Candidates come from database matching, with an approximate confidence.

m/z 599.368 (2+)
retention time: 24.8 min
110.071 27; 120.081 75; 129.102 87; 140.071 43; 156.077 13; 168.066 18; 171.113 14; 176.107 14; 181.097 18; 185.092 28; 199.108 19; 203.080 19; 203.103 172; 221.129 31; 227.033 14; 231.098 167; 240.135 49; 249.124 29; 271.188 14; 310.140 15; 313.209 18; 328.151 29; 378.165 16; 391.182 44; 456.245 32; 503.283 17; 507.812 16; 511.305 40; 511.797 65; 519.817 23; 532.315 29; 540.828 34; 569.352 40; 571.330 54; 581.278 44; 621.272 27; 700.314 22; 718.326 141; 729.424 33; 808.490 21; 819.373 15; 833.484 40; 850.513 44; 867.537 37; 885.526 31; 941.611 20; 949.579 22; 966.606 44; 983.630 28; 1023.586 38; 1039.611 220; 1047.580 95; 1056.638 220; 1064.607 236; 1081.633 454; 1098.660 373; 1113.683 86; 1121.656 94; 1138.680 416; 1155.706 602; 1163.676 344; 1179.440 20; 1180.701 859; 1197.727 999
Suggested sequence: RRRRIEVNV
ID confidence: 90%
Modified residues: none
Elemental formula: C49H92N22O13
Bond coverage: 5 of 8
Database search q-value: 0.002
Taxon: Homo sapiens
Measured neutral mass: 1196.721 Da
Interpreted peaks:
- p, 1197.73
- b7, 966.61
- b6-NH3, 850.51
- b6, 867.54
- b8++, 540.83
- y6, 729.42
- y7, 885.53
- b8-NH3++, 532.32
- b7-NH3, 949.58
- b2, 313.21

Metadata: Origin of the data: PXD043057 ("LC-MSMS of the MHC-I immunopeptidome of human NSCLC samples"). Sample species: Homo sapiens. Sample conditions: material: lung tumor tissue; clinical group: non-small cell lung carcinoma; extract: MHC class I immunoprecipitation (W6/32), eluted peptides. No digest: the peptides were measured without adding a protease. MS instrument: orbitrap.